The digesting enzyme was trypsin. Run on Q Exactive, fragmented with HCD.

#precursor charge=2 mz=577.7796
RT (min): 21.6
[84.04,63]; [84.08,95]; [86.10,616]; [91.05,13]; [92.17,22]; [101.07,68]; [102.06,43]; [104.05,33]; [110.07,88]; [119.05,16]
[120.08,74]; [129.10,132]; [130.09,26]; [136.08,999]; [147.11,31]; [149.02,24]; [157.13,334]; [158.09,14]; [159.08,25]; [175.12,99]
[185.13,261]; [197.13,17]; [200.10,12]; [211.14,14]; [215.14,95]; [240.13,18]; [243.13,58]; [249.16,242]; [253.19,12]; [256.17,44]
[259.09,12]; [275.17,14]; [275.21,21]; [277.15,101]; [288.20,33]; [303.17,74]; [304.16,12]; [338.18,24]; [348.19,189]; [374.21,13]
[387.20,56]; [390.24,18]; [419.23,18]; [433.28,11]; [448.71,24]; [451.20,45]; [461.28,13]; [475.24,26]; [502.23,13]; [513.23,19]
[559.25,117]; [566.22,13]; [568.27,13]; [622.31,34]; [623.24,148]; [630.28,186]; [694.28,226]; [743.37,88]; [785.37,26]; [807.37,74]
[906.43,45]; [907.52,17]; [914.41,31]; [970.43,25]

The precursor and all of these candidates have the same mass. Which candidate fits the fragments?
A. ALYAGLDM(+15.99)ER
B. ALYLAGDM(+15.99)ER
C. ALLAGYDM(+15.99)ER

B fits best. The counts of b and y ions that match are 9 for A, 11 for B and 6 for C.

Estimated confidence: high
Ions assigned: 175.12: y1, 304.16: y2, 451.20: y3, 566.22: y4, 623.24: y5, 694.28: y6, 807.37: y7, 970.43: y8, 185.13: b2, 348.19: b3, 461.28: b4, 158.09: y1-NH3, 387.20: y3-CH4SO, 502.23: y4-CH4SO, 559.25: y5-CH4SO, 630.28: y6-CH4SO, 743.37: y7-CH4SO, 906.43: y8-CH4SO, 157.13: a2, 433.28: a4, 249.16: int. LY-CO, 277.15: int. LY, 390.24: int. LYL, 84.04: imm E-H2O, 86.10: imm L/I, 102.06: imm E, 104.05: imm M, 136.08: imm Y